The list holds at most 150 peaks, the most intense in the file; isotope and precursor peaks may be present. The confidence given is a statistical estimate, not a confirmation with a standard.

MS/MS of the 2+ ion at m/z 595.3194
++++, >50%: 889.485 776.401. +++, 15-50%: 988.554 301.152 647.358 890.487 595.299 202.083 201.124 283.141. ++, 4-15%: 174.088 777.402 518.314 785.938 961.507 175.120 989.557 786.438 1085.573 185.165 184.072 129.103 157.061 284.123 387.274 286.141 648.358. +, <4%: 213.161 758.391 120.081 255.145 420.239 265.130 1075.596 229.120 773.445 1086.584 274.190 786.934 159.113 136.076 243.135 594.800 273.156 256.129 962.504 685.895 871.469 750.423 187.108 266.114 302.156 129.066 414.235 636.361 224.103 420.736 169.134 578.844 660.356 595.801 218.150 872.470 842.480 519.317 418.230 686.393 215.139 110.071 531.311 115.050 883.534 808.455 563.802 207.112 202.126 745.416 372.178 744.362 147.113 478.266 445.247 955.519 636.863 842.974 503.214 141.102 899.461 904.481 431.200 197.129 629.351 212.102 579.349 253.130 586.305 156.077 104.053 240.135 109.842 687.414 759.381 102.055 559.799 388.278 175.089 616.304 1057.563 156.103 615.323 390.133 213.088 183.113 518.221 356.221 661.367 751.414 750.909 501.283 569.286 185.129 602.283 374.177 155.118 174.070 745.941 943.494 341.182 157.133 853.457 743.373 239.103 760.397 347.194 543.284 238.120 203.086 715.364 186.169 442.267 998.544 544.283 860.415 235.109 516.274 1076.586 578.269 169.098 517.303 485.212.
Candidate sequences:
1) NSVLEEMLVR: high
Matched intensity: 65%; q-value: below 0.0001; Protein's organism: Nitratidesulfovibrio vulgaris; Precursor neutral mass: 1188.624 Da
Peak annotations: 889.485 y7; 776.401 y6; 988.554 y8; 301.152 b3; 647.358 y5; 890.487 y7 isotope; 202.083 b2; 283.141 b3-H2O; 174.088 a2; 777.402 y6 isotope; 518.314 y4; 175.120 y1; 989.557 y8 isotope; 185.165 int. VL-CO; 184.072 b2-H2O; 284.123 b3-NH3; 387.274 y3; 648.358 y5 isotope; 213.161 int. VL; 758.391 y6-H2O; 1075.596 y9; 274.190 y2; 159.113 int. SV-CO; 243.135 int. LE; 273.156 a3; 871.469 y7-H2O; 187.108 int. SV; 302.156 b3 isotope; 414.235 b4; 872.470 y7-H2O isotope; 519.317 y4 isotope; 215.139 int. LE-CO; 372.178 int. LEE; 445.247 y7++; 629.351 y5-H2O; 104.053 Imm-M; 759.381 y6-NH3; 102.055 Imm-E; 388.278 y3 isotope; 175.089 a2 isotope; 390.133 int. EEM; 501.283 y4-NH3; 374.177 int. EML; 543.284 b5; 203.086 b2 isotope; 186.169 int. VL-CO isotope; 169.098 int. SV-H2O

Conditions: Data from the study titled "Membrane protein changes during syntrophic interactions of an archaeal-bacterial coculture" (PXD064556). The study's record names Nitratidesulfovibrio vulgaris str. Hildenborough and Methanococcus maripaludis S2. Sample conditions: material: whole cells; medium: CCMA medium, anaerobic, 37 °C; time: stationary phase. Protein cleavage by trypsin. Instrument used: Orbitrap Exploris 480. Fragmentation used: HCD.